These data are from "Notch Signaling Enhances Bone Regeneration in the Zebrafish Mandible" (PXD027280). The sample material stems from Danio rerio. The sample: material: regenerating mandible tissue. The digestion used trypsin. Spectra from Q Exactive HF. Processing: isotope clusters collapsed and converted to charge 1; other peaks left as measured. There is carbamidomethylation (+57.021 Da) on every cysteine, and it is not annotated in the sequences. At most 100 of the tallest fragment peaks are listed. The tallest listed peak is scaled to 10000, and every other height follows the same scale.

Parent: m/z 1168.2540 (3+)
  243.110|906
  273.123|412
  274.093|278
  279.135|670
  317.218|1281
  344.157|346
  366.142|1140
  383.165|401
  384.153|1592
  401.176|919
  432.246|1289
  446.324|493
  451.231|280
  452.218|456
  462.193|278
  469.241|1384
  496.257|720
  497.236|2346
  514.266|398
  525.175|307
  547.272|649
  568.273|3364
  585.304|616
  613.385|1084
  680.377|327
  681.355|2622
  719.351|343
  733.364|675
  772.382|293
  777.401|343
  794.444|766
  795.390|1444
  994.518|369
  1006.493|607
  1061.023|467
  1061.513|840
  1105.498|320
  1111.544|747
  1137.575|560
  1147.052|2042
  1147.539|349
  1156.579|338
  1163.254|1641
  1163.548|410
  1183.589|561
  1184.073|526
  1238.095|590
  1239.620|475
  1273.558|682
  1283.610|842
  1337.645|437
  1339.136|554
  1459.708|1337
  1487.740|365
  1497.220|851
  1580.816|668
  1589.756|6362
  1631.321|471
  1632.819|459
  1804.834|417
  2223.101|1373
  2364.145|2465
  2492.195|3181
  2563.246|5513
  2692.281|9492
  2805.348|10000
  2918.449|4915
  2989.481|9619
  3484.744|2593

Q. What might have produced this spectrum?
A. QNTGIALLEAQAATGFIVDPSRNECLSVDDAVK
Est. probability: 0.99

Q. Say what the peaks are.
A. 243.110: b2, 317.218: y3, 344.157: b3, 383.165: b4-H2O, 384.153: b4-NH3, 401.176: b4, 432.246: y4, 496.257: b5-H2O, 497.236: b5-NH3, 514.266: b5, 547.272: y5, 568.273: y10^2+, 585.304: b6, 680.377: b7-H2O, 681.355: b7-NH3, 733.364: y7, 794.444: b8-NH3, 795.390: y14^2+, 994.518: b10-NH3, 1006.493: y9, 1061.023: y19^2+, 1111.544: y20^2+, 1147.052: y21^2+, 1238.095: y23-NH3^2+, 1337.645: y25-H2O^2+, 1459.708: y27^2+, 1589.756: y14, 2364.145: y22, 2492.195: y23, 2563.246: y24, 2692.281: y25, 2805.348: y26, 2918.449: y27, 2989.481: y28

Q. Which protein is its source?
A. Plectin isoform X1 (plecb, A0A8M9PDC8), residues 4770 to 4802.

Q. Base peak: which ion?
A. The signal at m/z 2805.348 corresponds to y26, namely the last 26 residues (LEAQAATGFIVDPSRNECLSVDDAVK), charge 1+.

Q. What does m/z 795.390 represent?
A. You are looking at y14^2+ at m/z 795.390, which corresponds to the last 14 residues (PSRNECLSVDDAVK), charge 2+.

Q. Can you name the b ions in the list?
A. b2, b3, b4, b5 and b6.